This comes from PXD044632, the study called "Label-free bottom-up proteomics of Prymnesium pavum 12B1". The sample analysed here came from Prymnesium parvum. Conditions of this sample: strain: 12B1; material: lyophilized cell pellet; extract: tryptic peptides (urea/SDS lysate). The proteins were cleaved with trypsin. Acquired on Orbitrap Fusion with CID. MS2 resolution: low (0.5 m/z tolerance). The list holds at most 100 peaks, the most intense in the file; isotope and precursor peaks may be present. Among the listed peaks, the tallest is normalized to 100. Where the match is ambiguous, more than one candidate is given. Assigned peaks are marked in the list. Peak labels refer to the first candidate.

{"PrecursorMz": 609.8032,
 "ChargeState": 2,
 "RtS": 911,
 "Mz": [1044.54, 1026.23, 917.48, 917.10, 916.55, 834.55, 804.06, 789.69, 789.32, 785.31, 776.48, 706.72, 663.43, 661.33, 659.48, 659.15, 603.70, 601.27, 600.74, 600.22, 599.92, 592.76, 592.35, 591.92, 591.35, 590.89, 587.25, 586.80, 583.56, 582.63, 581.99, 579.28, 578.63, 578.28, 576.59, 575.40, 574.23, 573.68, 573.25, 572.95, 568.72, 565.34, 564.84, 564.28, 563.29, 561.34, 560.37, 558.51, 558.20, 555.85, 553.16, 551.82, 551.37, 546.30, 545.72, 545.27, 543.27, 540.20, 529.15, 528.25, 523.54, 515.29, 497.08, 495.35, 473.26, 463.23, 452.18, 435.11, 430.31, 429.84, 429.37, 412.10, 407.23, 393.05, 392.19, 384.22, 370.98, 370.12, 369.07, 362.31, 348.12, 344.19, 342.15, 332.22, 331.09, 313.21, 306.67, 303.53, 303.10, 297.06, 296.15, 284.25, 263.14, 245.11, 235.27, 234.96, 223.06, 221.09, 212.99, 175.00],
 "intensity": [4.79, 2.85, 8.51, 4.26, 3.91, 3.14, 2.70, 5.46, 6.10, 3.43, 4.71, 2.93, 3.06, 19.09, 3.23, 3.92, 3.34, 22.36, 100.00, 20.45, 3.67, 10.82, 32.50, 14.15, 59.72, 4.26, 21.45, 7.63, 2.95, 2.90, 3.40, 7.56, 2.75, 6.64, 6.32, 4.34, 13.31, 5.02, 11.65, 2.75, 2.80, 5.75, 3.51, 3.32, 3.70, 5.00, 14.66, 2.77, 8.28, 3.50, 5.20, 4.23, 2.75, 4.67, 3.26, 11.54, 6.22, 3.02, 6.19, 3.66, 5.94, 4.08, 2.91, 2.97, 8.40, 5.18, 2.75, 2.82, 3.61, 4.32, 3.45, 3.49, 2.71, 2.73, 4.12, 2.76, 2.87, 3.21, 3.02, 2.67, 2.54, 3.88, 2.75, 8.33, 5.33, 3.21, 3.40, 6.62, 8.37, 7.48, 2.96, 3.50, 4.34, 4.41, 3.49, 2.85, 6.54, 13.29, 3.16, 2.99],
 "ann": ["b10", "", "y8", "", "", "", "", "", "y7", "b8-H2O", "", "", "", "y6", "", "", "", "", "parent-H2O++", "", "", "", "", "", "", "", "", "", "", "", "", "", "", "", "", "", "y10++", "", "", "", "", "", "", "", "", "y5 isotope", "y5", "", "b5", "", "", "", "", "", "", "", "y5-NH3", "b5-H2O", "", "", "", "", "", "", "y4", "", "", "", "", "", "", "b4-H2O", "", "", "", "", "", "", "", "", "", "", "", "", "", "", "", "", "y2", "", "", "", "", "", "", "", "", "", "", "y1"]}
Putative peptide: ATEQQTSGIQR (prob. 0.99)
PTMs: none
Elemental formula: C48H83N17O20
Mass error: -6.7 ppm
Share of listed intensity explained: 30%
Backbone bonds with an ion: 8 of 10
From protein: Uncharacterized protein (AB1Y20_004129, A0AB34J920)
Organism: Prymnesium parvum
Stretches of unproven order: T2-E3, G8-I9